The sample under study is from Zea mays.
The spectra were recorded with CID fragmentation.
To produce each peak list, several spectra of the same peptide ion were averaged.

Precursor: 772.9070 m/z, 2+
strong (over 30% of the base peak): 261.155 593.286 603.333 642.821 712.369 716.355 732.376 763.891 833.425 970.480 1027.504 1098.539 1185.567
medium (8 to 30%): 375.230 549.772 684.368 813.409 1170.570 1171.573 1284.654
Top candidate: LFVSAGHTELDISR (prob. 0.99)
Formula: C68H109N19O22
Monoisotopic mass: 1543.7995 Da
Order not fixed by the main ion series: L10-D11, I12-R14
Annotation: y3+ (375.230) | y5+ (603.333) | y6+ (732.376) | y7+ (833.425) | y8+ (970.480) | y9+ (1027.504) | y10+ (1098.539) | y10++ (549.772) | y11+ (1185.567) | y11++ (593.286) | y12++ (642.821) | y13++ (716.355) | b2+ (261.155) | b7+ (712.369) | b8+ (813.409) | b11+ (1170.570) | a7+ (684.368) | p-H2O++ (763.891) | b11+ isotope (1171.573)